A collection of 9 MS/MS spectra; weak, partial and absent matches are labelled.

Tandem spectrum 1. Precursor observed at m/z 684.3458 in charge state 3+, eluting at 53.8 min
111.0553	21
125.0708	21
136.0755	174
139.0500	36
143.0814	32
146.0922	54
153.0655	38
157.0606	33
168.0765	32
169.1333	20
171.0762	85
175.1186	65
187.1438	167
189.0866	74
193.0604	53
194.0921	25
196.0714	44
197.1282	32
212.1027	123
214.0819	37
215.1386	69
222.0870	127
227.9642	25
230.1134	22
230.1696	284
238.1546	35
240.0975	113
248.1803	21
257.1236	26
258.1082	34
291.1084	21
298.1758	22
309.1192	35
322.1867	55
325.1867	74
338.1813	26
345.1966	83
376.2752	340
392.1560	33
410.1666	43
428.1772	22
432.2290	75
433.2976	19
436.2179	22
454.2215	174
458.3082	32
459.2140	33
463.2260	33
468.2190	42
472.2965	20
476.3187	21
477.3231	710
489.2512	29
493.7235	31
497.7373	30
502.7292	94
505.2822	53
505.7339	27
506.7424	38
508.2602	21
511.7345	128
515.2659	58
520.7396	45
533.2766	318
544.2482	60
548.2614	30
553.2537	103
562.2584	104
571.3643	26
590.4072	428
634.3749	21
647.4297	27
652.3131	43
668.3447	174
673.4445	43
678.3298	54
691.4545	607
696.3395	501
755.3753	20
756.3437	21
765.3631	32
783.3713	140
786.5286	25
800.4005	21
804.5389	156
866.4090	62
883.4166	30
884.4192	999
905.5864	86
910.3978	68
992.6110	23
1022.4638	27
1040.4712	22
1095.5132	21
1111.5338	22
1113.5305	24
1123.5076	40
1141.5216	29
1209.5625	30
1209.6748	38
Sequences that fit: no reliable match

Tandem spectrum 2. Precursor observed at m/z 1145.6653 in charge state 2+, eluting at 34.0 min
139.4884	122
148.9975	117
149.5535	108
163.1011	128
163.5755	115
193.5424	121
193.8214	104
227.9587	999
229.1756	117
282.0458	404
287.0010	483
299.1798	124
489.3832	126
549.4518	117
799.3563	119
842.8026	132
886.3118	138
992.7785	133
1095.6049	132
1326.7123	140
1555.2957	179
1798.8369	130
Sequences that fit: no reliable match

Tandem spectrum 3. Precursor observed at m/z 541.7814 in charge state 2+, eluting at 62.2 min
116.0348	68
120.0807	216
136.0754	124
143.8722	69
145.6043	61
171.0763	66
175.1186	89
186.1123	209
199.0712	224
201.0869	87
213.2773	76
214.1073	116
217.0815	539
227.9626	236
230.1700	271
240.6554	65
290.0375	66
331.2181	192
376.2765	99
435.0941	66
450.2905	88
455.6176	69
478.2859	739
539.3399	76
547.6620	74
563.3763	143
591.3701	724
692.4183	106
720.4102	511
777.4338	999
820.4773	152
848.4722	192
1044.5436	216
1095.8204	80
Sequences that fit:
1. (+229.16)-TFLEGAES	fairly confident, 85%
Elemental formula: C45[13C]4H76N9[15N]O17; Taxon: Drosophila melanogaster
Identified fragments: 120.0807 -> Imm-F; 201.0869 -> int(AE); 217.0815 -> y2-H2O; 230.1700 -> tag ion; 331.2181 -> b1; 450.2905 -> a2; 478.2859 -> b2; 563.3763 -> a3; 591.3701 -> b3; 692.4183 -> a4; 720.4102 -> b4; 777.4338 -> b5; 820.4773 -> a6; 848.4722 -> b6

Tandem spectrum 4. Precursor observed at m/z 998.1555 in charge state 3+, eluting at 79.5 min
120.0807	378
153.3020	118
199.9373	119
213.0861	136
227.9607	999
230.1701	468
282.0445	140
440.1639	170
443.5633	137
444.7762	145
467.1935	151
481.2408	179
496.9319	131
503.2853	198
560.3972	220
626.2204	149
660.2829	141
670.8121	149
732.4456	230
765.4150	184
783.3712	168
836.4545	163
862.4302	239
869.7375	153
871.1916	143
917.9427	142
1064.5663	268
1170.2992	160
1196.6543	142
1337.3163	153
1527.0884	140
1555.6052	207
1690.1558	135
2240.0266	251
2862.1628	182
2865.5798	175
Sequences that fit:
1. (+229.16)-C(+57.02)LNNTFGAAC(+57.02)NLC(+57.02)APGFYGDAIK(+229.16)	tentative, 60%
Identified fragments: 120.0807 -> Imm-F; 230.1701 -> tag ion; 503.2853 -> b2; 560.3972 -> y3; 732.4456 -> y5; 1196.6543 -> y9

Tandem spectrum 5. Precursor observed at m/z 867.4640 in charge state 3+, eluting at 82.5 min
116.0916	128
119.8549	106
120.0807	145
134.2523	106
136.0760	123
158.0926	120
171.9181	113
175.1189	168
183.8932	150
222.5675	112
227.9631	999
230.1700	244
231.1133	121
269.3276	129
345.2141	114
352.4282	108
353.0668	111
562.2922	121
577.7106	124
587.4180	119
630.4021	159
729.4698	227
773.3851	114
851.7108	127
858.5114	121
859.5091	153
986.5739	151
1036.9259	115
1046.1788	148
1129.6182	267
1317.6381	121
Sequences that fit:
1. (+229.16)-VLTSVEQMPEQPSQVLTSELR	fairly confident, 90%
Elemental formula: C109[13C]4H191N28[15N]O38S; Taxon: Drosophila melanogaster
Identified fragments: 158.0926 -> y1-NH3; 175.1189 -> y1; 230.1700 -> tag ion; 630.4021 -> b4; 729.4698 -> b5; 858.5114 -> b6; 986.5739 -> b7; 1129.6182 -> y10

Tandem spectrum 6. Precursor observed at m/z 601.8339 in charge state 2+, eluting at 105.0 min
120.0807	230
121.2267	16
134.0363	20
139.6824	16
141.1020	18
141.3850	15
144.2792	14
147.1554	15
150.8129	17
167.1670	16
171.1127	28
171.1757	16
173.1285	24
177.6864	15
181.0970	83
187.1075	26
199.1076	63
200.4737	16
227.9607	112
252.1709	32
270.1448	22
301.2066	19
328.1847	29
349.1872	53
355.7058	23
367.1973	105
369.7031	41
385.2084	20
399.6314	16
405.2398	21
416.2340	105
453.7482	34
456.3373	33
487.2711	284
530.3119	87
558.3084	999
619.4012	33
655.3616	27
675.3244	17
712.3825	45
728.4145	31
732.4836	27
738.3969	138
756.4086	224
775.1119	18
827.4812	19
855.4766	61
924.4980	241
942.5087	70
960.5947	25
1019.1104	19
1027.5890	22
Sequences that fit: no peptide assigned

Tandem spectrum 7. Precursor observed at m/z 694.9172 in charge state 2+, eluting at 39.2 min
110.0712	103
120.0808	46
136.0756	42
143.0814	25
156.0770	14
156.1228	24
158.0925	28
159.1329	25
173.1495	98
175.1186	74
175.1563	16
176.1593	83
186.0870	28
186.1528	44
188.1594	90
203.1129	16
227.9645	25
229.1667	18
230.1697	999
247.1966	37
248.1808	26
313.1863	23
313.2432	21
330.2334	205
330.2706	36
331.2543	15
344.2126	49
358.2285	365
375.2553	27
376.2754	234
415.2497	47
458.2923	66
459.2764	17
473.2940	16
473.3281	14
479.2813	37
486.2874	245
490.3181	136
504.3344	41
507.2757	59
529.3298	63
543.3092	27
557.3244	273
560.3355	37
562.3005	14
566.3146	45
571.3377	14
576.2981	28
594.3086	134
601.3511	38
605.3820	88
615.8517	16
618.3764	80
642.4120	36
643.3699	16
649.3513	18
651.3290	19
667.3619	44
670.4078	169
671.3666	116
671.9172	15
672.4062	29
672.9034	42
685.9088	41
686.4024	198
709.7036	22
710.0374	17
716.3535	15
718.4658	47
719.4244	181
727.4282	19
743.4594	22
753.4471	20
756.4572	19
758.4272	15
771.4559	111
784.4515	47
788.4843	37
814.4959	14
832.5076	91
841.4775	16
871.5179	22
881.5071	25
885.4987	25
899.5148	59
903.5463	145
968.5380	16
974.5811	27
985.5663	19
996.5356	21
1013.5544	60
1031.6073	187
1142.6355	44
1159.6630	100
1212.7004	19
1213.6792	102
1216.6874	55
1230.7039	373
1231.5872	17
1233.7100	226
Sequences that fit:
1. (+229.16)-QGAGQITQK(+229.16)	fairly confident, 95%
Elemental formula: C54[13C]8H107N15[15N]2O18; Taxon: Drosophila melanogaster
Identified fragments: 186.0870 -> int(GAG); 230.1697 -> tag ion; 330.2334 -> a1; 358.2285 -> b1; 376.2754 -> y1; 415.2497 -> b2; 458.2923 -> a3; 479.2813 -> y7-NH3²⁺; 486.2874 -> b3; 504.3344 -> y2; 543.3092 -> b4; 605.3820 -> y3; 643.3699 -> a5; 671.3666 -> b5; 685.9088 -> precursor-H2O²⁺; 686.4024 -> precursor-NH3²⁺; 718.4658 -> y4; 756.4572 -> a6; 784.4515 -> b6; 885.4987 -> b7; 903.5463 -> y6; 974.5811 -> y7; 985.5663 -> a8; 996.5356 -> b8-NH3; 1013.5544 -> b8; 1031.6073 -> y8
Likely also present: (+229.16)-QQALTQNK(+229.16) (2+), giving 490.3181 -> y2; 557.3244 -> b3; 618.3764 -> y3; 670.4078 -> b4; 719.4244 -> y4; 771.4559 -> b5; 832.5076 -> y5; 899.5148 -> b6

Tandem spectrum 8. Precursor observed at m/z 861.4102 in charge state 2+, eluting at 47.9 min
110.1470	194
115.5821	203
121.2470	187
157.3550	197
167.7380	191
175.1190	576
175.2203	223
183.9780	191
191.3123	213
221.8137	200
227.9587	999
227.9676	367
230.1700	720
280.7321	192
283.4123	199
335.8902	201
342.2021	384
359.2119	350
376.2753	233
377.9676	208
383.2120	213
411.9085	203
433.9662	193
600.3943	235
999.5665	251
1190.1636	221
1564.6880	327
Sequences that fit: no reliable match

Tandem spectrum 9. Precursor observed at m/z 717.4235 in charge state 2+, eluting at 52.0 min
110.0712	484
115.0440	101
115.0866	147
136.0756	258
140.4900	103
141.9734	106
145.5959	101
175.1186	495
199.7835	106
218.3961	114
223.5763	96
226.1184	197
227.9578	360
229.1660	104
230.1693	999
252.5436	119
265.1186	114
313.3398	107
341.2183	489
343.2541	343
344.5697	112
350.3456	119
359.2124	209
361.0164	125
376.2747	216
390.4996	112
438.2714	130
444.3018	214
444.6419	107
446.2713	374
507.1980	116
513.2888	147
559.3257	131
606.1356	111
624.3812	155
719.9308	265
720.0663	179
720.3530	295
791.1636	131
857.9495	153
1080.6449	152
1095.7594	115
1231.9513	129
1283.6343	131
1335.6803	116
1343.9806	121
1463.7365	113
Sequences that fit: no reliable match

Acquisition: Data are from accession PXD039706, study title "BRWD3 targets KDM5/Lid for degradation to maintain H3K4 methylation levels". In terms of species, the sample is from Drosophila melanogaster. Experimental condition: material: embryos; time: 18-24 h after egg laying; extract: anti-HA immunoprecipitation; mixed conditions: BRWD3-HA IP and Oregon-R control IP, 3 replicates each. Proteins were subjected to digestion with trypsin. Precursors were fragmented using HCD; instrument: Orbitrap Fusion.